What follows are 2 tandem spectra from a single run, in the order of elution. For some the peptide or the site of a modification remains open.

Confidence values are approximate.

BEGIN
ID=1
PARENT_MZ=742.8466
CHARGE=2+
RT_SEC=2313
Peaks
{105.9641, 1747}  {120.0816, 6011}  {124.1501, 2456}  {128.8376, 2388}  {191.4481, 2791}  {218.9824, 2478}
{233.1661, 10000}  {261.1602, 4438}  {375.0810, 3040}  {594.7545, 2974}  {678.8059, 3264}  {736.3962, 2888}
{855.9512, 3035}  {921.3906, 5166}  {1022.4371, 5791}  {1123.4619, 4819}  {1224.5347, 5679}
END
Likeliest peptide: LFTTTEQ(deam)DEQGSK [tentative] / LFTTTEQDEQ(deam)GSK [tentative]
Same sequence; the site is what is uncertain.
Protein's organism: Homo sapiens
Peak identities for the first candidate: 921.3906 [y8] | 1022.4371 [y9] | 1224.5347 [y11] | 261.1602 [b2] | 233.1661 [a2] | 120.0816 [imm(F)]

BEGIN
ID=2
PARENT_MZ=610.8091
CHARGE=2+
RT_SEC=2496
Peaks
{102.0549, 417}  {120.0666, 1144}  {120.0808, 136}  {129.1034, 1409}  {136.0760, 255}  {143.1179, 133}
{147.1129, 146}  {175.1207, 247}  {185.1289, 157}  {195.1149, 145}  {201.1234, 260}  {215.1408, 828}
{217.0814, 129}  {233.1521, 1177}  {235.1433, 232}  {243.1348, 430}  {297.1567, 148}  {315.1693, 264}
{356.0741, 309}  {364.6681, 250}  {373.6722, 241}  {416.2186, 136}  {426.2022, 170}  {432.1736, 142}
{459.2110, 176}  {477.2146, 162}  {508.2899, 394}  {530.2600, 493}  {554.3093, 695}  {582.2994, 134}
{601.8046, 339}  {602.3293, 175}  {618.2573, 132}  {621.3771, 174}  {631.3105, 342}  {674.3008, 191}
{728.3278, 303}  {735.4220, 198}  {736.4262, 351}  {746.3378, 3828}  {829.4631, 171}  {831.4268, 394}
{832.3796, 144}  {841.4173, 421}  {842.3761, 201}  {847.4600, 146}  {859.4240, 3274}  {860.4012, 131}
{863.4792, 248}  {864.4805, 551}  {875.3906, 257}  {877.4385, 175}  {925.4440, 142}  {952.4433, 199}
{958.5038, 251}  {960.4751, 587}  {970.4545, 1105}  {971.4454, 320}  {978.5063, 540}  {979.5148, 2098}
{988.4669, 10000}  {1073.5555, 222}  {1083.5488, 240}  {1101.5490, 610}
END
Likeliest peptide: KGESQTDIEIT [confident]
Theoretical neutral mass: 1219.5932 Da
Mass error: +8.5 ppm
Protein's organism: Homo sapiens
Peak identities: 120.0666 [y1] | 233.1521 [y2] | 315.1693 [b3] | 530.2600 [b5] | 631.3105 [b6] | 746.3378 [b7] | 373.6722 [b7++] | 859.4240 [b8] | 988.4669 [b9] | 1101.5490 [b10] | 102.0549 [y1-H2O] | 215.1408 [y2-H2O] | 297.1567 [b3-H2O] | 728.3278 [b7-H2O] | 364.6681 [b7-H2O++] | 841.4173 [b8-H2O] | 970.4545 [b9-H2O] | 971.4454 [b9-NH3] | 1083.5488 [b10-H2O] | 831.4268 [a8] | 960.4751 [a9] | 1073.5555 [a10] | 601.8046 [prec-H2O++] | 243.1348 [internal IE] | 432.1736 [internal SQTD] | 459.2110 [internal TDIE]

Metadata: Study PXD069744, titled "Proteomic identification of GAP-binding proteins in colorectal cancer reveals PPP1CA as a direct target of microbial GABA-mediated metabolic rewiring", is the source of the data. The sample under study is from Homo sapiens. The study looks for proteins that bind glyceraldehyde-3-phosphate (GAP) in colorectal cancer cells, as part of work linking microbial GABA, TPI1-generated GAP and YAP signalling in obesity-associated colorectal cancer. RKO cell lysates were incubated with GAP or DMSO vehicle in a drug affinity responsive target stability (DARTS) experiment, with three replicates each, and analysed by label-free proteomics. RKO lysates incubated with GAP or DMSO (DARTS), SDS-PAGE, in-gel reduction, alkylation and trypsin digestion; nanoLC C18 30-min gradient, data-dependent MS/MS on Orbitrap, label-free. Sample details: strain: RKO; material: cell lysate; health: colorectal cancer; treatment: vehicle (DMSO). The peptides come from proteins digested with trypsin. MS/MS on Orbitrap Fusion Lumos, fragmentation by HCD.